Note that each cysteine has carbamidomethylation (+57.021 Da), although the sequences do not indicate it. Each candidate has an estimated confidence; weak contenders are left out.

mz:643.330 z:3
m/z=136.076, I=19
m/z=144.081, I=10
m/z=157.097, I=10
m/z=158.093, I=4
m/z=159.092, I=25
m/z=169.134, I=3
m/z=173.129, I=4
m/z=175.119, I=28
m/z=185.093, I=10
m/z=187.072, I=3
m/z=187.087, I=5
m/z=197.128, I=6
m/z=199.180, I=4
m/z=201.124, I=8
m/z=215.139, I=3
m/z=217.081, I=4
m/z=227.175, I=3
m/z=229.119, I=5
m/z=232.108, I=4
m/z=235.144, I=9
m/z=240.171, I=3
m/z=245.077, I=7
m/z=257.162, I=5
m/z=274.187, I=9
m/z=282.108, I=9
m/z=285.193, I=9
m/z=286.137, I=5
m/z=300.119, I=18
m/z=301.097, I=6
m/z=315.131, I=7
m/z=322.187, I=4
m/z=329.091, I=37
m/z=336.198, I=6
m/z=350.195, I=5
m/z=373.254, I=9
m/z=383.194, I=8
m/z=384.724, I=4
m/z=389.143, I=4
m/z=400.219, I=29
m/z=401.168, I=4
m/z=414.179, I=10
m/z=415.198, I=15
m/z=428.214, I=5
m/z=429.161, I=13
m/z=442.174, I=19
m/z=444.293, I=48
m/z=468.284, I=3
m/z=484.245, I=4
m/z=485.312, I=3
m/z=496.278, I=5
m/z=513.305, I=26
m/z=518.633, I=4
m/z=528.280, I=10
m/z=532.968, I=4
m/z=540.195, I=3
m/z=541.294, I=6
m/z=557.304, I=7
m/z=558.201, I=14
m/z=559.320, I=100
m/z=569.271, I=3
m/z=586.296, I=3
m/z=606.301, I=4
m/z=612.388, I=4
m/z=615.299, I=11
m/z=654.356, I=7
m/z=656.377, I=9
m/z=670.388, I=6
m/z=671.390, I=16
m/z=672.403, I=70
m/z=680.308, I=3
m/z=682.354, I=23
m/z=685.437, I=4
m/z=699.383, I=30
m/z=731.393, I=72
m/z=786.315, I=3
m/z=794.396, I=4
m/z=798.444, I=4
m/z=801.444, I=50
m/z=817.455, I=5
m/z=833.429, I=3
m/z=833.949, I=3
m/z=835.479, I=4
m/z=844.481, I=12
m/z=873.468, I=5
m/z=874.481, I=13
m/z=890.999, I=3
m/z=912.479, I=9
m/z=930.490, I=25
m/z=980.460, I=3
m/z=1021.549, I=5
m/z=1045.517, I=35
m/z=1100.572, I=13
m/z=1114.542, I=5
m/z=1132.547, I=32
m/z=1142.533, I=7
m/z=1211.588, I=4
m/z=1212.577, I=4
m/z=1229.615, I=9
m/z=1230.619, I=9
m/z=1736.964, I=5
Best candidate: [Carbamyl]-LKDLWPSDEEIDAVVR
How sure: 50%
Alternatives: LK[Carbamyl]DLWPSDEEIDAVVR, 40%
Same sequence; the site is what is uncertain.
What each peak is (top candidate): 175.119 [y1] | 274.187 [y2] | 373.254 [y3] | 444.293 [y4] | 559.320 [y5] | 672.403 [y6] | 801.444 [y7] | 930.490 [y8] | 1045.517 [y9] | 1132.547 [y10] | 615.299 [y11²⁺] | 157.097 [b1] | 285.193 [b2] | 400.219 [b3] | 513.305 [b4] | 699.383 [b5] | 350.195 [b5²⁺] | 158.093 [y1-NH3] | 257.162 [y2-NH3] | 912.479 [y8-H2O] | 1114.542 [y10-H2O] | 1211.588 [y11-H2O] | 1212.577 [y11-NH3] | 606.301 [y11-H2O²⁺] | 383.194 [b3-NH3] | 496.278 [b4-NH3] | 682.354 [b5-NH3] | 485.312 [a4] | 671.390 [a5] | 185.093 [internal PS] | 187.072 [internal DA] | 201.124 [internal DL-CO] | 217.081 [internal DE-CO] | 229.119 [internal DL] | 245.077 [internal DE] | 282.108 [internal PSD-H2O] | 286.137 [internal DAV] | 300.119 [internal PSD] | 415.198 [internal DLW] | 429.161 [internal PSDE] | 558.201 [internal PSDEE] | 159.092 [immonium W]

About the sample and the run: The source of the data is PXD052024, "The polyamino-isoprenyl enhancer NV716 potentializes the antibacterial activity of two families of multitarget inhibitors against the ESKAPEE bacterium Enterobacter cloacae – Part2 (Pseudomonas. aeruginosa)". The sample analysed here came from Pseudomonas aeruginosa BWHPSA046. Recorded for this sample: strain: PAO1; material: total cell lysate; extract: streptavidin enrichment of desthiobiotin-clicked proteins. Proteins were proteolysed with trypsin. Which instrument? Q Exactive Plus. Peaks come from MaxQuant's processed lists, in which most multiply charged fragments are given as 1+.